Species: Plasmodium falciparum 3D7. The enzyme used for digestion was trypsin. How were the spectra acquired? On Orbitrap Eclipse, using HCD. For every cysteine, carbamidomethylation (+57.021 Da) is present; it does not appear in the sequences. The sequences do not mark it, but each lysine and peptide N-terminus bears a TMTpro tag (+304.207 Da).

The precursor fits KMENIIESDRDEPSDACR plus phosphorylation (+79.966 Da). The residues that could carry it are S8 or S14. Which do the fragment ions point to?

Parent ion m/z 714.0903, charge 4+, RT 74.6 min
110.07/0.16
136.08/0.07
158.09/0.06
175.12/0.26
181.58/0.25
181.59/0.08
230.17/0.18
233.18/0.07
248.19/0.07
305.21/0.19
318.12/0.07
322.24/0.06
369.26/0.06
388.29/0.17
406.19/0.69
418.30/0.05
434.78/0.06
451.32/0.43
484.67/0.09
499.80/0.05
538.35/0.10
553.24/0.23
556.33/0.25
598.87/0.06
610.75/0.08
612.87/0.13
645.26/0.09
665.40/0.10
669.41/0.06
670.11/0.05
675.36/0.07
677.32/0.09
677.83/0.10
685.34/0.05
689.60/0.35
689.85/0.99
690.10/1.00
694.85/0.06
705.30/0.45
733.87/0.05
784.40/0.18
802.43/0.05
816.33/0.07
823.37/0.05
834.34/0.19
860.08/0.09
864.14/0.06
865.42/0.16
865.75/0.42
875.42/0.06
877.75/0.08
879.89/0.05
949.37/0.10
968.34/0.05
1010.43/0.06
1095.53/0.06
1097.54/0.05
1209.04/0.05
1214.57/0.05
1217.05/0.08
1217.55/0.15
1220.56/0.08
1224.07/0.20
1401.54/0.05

The modification is placed on S8, which gives KMENIIES[+79.9663]DRDEPSDACR. It is S8, and not S14, that fits y9^2 at 553.24, y6 at 705.30 and y7 at 834.34.

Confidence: 0.99
What each peak is:
  158.09 y1-NH3
  175.12 y1
  305.21 cleaved tag
  318.12 y2-NH3
  369.26 b1^2
  406.19 y3
  434.78 b2^2
  553.24 y9^2
  556.33 b4^2
  610.75 y10^2
  612.87 b5^2
  645.26 y11-H3PO4^2
  669.41 b6^2
  689.60 precursor-H3PO4^4
  689.85 precursor-H3PO4^4 isotope
  690.10 precursor-H3PO4^4 2nd isotope
  705.30 y6
  816.33 y7-H2O
  834.34 y7
  879.89 y15-H3PO4^2
  949.37 y8